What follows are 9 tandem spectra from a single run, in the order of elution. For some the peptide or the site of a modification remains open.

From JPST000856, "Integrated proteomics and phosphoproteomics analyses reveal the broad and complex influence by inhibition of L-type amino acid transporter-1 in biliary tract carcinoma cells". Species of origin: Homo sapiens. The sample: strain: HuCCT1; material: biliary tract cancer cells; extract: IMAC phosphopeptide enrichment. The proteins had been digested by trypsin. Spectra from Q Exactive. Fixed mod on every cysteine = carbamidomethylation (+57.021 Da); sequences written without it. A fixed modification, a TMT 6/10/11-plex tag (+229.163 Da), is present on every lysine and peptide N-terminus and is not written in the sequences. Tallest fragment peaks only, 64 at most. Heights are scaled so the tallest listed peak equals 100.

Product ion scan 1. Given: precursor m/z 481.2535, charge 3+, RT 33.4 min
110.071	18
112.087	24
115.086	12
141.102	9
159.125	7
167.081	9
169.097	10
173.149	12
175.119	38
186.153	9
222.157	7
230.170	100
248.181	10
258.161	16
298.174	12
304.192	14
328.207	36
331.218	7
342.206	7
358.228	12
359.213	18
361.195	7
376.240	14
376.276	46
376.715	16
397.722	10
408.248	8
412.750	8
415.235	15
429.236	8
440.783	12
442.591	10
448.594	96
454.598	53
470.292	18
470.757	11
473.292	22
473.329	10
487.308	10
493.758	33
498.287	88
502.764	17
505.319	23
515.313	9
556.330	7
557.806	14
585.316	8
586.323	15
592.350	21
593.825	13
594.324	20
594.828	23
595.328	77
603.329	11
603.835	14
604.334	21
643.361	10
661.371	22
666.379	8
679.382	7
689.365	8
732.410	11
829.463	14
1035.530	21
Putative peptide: ERPAS(+79.97)SEK, probability 98%
Chemical formula: C52[13C]8H103N14[15N]2O22P
Calculated mass: 1440.7380 Da
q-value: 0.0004
From protein: Death-inducer obliterator 1 (DIDO1, Q9BTC0)
Protein's organism: Homo sapiens
Residues whose order the peaks leave open: P3-A4
Fragment matches:
imm. R-NH3	112.09
int. PA-CO	141.10
int. PA	169.10
whole tag	230.17
b2 2+	258.16
b3-NH3 2+	298.17
a1	331.22
b4 2+	342.21
b1	359.21
y1	376.28
b5-H3PO4 2+	376.72
y6-H3PO4 2+	415.24
precursor-H3PO4 3+	448.59
y2-H2O	487.31
b2-NH3	498.29
y2	505.32
b2	515.31
y3	592.35
y4-H3PO4	661.37
b4-NH3	666.38
y5-H3PO4	732.41
y6-H3PO4	829.46

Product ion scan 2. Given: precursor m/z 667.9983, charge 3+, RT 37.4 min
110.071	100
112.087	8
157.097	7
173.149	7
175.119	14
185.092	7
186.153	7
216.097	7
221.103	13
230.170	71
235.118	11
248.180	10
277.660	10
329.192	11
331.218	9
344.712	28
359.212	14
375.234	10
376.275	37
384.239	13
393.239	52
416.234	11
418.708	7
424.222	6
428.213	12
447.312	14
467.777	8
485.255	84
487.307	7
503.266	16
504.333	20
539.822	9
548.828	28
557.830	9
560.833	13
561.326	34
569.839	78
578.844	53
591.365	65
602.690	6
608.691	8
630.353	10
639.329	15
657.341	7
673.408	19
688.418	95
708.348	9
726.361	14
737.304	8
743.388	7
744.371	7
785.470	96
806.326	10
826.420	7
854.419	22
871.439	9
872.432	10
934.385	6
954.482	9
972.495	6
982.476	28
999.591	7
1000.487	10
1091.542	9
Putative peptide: EGS(+79.97)PGSQQHPPSQK, probability 60%; else EGSPGS(+79.97)QQHPPSQK, probability 35%
From protein: Protein Shroom2 (SHROOM2, Q13796)
Protein's organism: Homo sapiens
Fragment matches (first sequence):
imm. H	110.07
int. PS-CO	157.10
int. PS	185.09
int. SQ	216.10
whole tag	230.17
int. HP	235.12
a1	331.22
y4 2+	344.71
b1	359.21
y1	376.28
y5 2+	393.24
b2	416.23
b3-H3PO4	485.26
y2-NH3	487.31
y2	504.33
y3	591.37
b5-H3PO4	639.33
y4	688.42
b6-H3PO4	726.36
b5	737.30
y5	785.47
b6-H2O	806.33
b7-H3PO4	854.42
b7-H2O	934.39
b8-H3PO4	982.48

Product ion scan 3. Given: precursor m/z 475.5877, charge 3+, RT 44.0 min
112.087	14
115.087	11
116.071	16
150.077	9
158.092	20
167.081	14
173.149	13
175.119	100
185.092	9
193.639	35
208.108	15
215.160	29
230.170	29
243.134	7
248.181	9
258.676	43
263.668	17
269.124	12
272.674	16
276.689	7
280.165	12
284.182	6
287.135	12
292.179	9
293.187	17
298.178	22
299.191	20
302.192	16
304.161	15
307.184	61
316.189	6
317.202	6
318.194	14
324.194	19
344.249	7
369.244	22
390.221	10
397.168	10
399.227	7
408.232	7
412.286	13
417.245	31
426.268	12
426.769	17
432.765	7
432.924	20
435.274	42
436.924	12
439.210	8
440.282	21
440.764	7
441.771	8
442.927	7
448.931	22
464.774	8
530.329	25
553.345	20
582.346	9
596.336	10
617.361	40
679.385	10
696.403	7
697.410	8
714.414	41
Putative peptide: RASS(+79.97)PSLIER, probability 80%; else RAS(+79.97)SPSLIER, probability 20%
From protein: Uncharacterized protein C1orf226 (C1orf226, A1L170)
Protein's organism: Homo sapiens
Fragment matches (first sequence):
imm. R-NH3	112.09
y1-NH3	158.09
int. PS-H2O	167.08
y1	175.12
int. PS	185.09
b1 2+	193.64
whole tag	230.17
int. IE	243.13
b3-H2O 2+	263.67
b3 2+	272.67
int. PSL-H2O	280.17
y2-NH3	287.14
int. PSL	298.18
y2	304.16
b4-H3PO4 2+	307.18
b6-H3PO4 2+	399.23
y3	417.25
b6-H2O 2+	439.21
b2-NH3	440.28
precursor-H3PO4 3+	442.93
y4	530.33
y5	617.36
y6-H2O	696.40
y6	714.41

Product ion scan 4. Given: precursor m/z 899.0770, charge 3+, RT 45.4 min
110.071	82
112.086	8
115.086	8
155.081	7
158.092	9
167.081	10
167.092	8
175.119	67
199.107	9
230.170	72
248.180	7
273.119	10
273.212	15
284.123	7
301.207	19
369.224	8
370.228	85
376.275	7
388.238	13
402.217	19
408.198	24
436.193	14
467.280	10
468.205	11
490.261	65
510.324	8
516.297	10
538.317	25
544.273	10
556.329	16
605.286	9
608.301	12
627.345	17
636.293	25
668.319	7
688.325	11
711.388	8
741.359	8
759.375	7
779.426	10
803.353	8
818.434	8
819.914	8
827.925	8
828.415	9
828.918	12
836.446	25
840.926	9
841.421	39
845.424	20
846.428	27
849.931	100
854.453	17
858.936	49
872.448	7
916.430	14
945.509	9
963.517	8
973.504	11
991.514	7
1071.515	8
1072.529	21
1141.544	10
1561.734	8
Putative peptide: AS(+79.97)PAPGSGHPEGPGAHLDM(+15.99)NSLDR, probability 90%
Chemical formula: C106[13C]4H173N33[15N]O41PS
Calculated mass: 2694.2060 Da
From protein: Mitochondrial import receptor subunit TOM70 (TOMM70, O94826)
Protein's organism: Homo sapiens
Residues whose order the peaks leave open: P3-A4, P5-N20, S21-D23
Fragment matches:
imm. H	110.07
imm. R-NH3	112.09
int. PG	155.08
y1-NH3	158.09
y1	175.12
whole tag	230.17
y2-NH3	273.12
a1	273.21
int. PEG	284.12
b1	301.21
b2-H3PO4	370.23
int. PGSGH	436.19
b3-H3PO4	467.28
b2	468.21
y4	490.26
b4-H3PO4	538.32
a4	608.30
b4	636.29
b7-H3PO4	779.43
b8-H3PO4	836.45
b9-H3PO4	973.50

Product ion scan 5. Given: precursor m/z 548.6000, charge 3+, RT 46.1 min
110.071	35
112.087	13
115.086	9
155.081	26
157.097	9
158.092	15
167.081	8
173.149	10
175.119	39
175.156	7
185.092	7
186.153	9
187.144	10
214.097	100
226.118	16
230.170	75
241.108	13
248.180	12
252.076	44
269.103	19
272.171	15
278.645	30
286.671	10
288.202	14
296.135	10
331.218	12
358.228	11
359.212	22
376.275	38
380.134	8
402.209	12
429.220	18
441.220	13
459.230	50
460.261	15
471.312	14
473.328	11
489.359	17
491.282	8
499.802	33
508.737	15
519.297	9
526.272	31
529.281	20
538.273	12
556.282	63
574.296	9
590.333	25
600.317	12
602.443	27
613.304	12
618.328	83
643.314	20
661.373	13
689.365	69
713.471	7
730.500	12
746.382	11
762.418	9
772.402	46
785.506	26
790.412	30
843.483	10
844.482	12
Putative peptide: ETSAATLSPGASS(+79.97)R, probability 70%; else ETSAATLSPGAS(+79.97)SR, probability 25%
From protein: Testis-expressed protein 264 (TEX264, Q9Y6I9)
Protein's organism: Homo sapiens
Fragment matches (first sequence):
imm. R-NH3	112.09
y1-NH3	158.09
y1	175.12
int. PGA	226.12
whole tag	230.17
y6-H3PO4 2+	278.65
a1	331.22
b1	359.21
y4-H3PO4	402.21
y5-H3PO4	459.23
b2	460.26
a3	519.30
b3-H2O	529.28
y6-H3PO4	556.28
a4	590.33
b4-H2O	600.32
b4	618.33
y7-H3PO4	643.31
a5	661.37
b5	689.37
a6	762.42
b6-H2O	772.40
b6	790.41

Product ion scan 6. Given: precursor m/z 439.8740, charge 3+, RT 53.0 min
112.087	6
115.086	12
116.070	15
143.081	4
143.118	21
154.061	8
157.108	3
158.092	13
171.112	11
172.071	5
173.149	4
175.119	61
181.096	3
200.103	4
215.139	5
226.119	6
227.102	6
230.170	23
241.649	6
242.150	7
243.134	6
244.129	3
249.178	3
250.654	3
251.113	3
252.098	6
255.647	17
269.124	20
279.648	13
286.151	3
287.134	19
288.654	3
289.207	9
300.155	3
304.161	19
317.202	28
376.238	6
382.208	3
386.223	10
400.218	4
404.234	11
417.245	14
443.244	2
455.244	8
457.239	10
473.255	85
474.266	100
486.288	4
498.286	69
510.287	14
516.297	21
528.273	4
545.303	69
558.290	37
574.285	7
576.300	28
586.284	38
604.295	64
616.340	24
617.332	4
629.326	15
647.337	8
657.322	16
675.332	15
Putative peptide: SSS(+79.97)MAAGLER, probability 95%
Chemical formula: C47[13C]4H90N14[15N]O21PS
Calculated mass: 1316.5999 Da
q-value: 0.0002
From protein: BAR/IMD domain-containing adapter protein 2 (BAIAP2, Q9UQB8)
Protein's organism: Homo sapiens
Residues whose order the peaks leave open: S3-M4
Fragment matches:
imm. R-NH3	112.09
int. AA-CO	115.09
int. AA	143.08
int. GL-CO	143.12
y1-H2O	157.11
y1-NH3	158.09
int. GL	171.11
y1	175.12
int. AAG	200.10
int. LE-CO	215.14
whole tag	230.17
int. AGL	242.15
int. LE	243.13
y2-H2O	286.15
y2-NH3	287.13
a1	289.21
int. GLE	300.16
y2	304.16
b1	317.20
a2	376.24
b2-H2O	386.22
y3-NH3	400.22
b2	404.23
y3	417.25
y4-NH3	457.24
b3-H3PO4	473.26
y4	474.27
y5-NH3	528.27
y5	545.30
b4-H3PO4	604.30
y6	616.34
b5-H3PO4	675.33

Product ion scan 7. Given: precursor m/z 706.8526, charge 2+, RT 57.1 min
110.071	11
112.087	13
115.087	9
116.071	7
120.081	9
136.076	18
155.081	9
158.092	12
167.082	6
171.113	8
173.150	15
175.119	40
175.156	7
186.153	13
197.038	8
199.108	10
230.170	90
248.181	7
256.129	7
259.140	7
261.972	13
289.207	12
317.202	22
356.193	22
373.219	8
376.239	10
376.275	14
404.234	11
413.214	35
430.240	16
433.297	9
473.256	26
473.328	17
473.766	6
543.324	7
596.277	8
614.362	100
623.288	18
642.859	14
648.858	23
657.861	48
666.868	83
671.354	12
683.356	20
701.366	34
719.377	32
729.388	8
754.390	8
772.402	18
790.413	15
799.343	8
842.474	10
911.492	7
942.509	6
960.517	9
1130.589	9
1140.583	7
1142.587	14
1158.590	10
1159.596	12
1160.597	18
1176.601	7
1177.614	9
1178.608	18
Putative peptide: SSS(+79.97)LDALGPTR, probability 98%
Chemical formula: C53[13C]4H99N15[15N]O23P
Calculated mass: 1411.6911 Da
From protein: Uncharacterized protein C1orf198 (C1orf198, Q9H425)
Protein's organism: Homo sapiens
Residues whose order the peaks leave open: P9-T10
Fragment matches:
imm. R-NH3	112.09
int. GP	155.08
y1-NH3	158.09
int. LG	171.11
y1	175.12
int. PT	199.11
whole tag	230.17
int. GPT	256.13
y2-NH3	259.14
a1	289.21
b1	317.20
y3-NH3	356.19
y3	373.22
a2	376.24
b2	404.23
y4-NH3	413.21
y4	430.24
b3-H3PO4	473.26
y5	543.32
y6	614.36
precursor-H3PO4 2+	657.86
b5-H3PO4	701.37
y7	729.39
b6-H3PO4	772.40
b5	799.34
y8	842.47
y9-H3PO4	911.49
b8-H3PO4	942.51

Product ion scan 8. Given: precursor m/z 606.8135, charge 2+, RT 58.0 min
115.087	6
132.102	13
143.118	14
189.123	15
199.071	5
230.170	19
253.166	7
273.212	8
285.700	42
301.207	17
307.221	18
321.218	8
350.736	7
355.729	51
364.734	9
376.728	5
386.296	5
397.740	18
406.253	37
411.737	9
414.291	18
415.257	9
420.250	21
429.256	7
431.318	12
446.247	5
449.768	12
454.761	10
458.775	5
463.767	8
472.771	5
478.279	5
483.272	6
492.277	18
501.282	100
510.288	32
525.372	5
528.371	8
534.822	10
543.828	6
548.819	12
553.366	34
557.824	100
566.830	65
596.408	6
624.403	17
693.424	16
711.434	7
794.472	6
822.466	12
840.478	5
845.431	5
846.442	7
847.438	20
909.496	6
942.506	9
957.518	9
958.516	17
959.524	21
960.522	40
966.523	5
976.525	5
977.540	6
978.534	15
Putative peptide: ALRASES(+79.97)GI, probability 98%
Chemical formula: C45[13C]4H87N13[15N]O19P
Calculated mass: 1211.6114 Da
From protein: Adhesion G protein-coupled receptor E5 (ADGRE5, P48960)
Protein's organism: Homo sapiens
Residues whose order the peaks leave open: R3-A4
Fragment matches:
y1	132.10
y2	189.12
whole tag	230.17
a1	273.21
b1	301.21
b4 2+	321.22
b5-H2O 2+	355.73
b5 2+	364.73
a2	386.30
b2	414.29
b6-H2O 2+	420.25
b6 2+	429.26
b7-H3PO4 2+	463.77
b8-H3PO4 2+	492.28
b3-NH3	553.37
precursor-H3PO4 2+	557.82
b4-NH3	624.40
b5-NH3	711.43
b6-NH3	840.48

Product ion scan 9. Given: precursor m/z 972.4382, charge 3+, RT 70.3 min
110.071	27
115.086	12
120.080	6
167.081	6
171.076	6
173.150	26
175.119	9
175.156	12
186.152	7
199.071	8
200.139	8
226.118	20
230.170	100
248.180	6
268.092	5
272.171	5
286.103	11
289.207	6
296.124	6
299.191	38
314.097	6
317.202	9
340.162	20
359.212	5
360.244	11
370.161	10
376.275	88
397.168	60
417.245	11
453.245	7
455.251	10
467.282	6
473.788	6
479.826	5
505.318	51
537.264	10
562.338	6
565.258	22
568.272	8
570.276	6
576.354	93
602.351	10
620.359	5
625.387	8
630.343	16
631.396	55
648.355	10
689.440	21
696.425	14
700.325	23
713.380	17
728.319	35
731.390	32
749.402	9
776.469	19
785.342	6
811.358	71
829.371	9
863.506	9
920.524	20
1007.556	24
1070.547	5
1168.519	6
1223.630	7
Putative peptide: S(+79.97)PAYTPQNLDS(+79.97)ESESGSSIAEK, probability 90%; else S(+79.97)PAYTPQNLDSES(+79.97)ESGSSIAEK, probability 5%
Chemical formula: C111[13C]8H191N27[15N]2O51P2
Calculated mass: 2914.2928 Da
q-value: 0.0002
From protein: Mediator of RNA polymerase II transcription subunit 1 (MED1, Q15648)
Protein's organism: Homo sapiens
Residues whose order the peaks leave open: P2-A3, P6-N8, L9-E12, S13-E14
Fragment matches (first sequence):
int. PQ	226.12
whole tag	230.17
int. PQN	340.16
y1	376.28
b1	397.17
int. PQNL	453.25
b3-H3PO4	467.28
y2	505.32
a3	537.26
b3	565.26
int. PQNLD	568.27
y3	576.35
b4-H3PO4	630.34
y4	689.44
a4	700.33
b4	728.32
b5-H3PO4	731.39
y5	776.47
b5-H2O	811.36
b5	829.37
y6	863.51
y7	920.52
y8	1007.56
b8-H3PO4	1070.55
b8	1168.52
y10	1223.63